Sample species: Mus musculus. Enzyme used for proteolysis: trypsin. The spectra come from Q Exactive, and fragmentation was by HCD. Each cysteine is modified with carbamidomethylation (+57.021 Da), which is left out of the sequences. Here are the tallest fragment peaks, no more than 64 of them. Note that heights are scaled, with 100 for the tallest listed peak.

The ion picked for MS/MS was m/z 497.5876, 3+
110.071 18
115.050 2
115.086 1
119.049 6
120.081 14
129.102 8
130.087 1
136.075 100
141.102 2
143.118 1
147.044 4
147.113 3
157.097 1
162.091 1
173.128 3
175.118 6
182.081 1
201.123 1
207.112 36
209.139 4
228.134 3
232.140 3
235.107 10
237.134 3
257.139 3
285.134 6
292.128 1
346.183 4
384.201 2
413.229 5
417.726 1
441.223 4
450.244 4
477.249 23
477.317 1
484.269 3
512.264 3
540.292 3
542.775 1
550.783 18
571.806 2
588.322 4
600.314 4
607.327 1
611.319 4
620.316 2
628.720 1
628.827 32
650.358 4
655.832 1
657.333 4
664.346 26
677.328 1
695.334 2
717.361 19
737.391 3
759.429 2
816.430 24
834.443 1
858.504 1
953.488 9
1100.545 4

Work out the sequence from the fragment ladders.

The neutral mass is 1489.741 Da for the 3+ precursor at m/z 497.5876.

y series, reading in from the C-terminus, initial value water plus a proton (19.018):
y1 175.118: +156.100 = R
y2 232.140: +57.022 = G
y3 346.183: +114.043 = N
y(n) 588.322: +242.139 = perhaps E + L/I, or K + N (order unknown)
y(n) 717.361: +129.039 = E
y(n) 816.430: +99.069 = V
y(n) 953.488: +137.058 = H
MH+ exceeds the last y ion by 537.26, corresponding to an unassigned stretch

b series, reading in from the N-terminus, initial value a proton (1.007):
b2 235.107: +234.100 = perhaps A + Y, or F + S, or H + P (order unknown)
b3 292.128: +57.021 = G

Joining the ladders at b 292.128 and y 953.488: 246.14 = perhaps F + V (order unknown)

That gives (234.100 Da)G(246.14 Da)HVE(242.139 Da)NGR; these steps do not settle the rest.

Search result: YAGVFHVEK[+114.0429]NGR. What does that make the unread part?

The gap of 234.100 is YA, calculated 234.100.
The gap of 246.14 is VF, calculated 246.137.
The gap of 242.139 is K[+114.0429], calculated 242.138.
Whole peptide: calculated 1489.743 Da, measured 1489.741.

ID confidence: 0.99
Peak assignments: 136.075 = imm Y, 207.112 = a(2), 628.827 = y(10)++, 664.346 = y(11)++, 816.430 = y(6), 477.249 = y(7)++, 717.361 = y(5), 550.783 = y(8)++, 110.071 = imm H, 120.081 = imm F, 235.107 = b(2), 953.488 = y(7), 129.102 = int GV-CO, 285.134 = int FH, 175.118 = y(1), 588.322 = y(4), 600.314 = y(9)++, 346.183 = y(3), 441.223 = int GVFH, 209.139 = int HV-CO, 228.134 = int AGV, 257.139 = int FH-CO, 232.140 = y(2), 237.134 = int HV, 620.316 = y(10)-NH3++, 384.201 = int VFH, 292.128 = b(3), 157.097 = int GV, 655.832 = y(11)-NH3++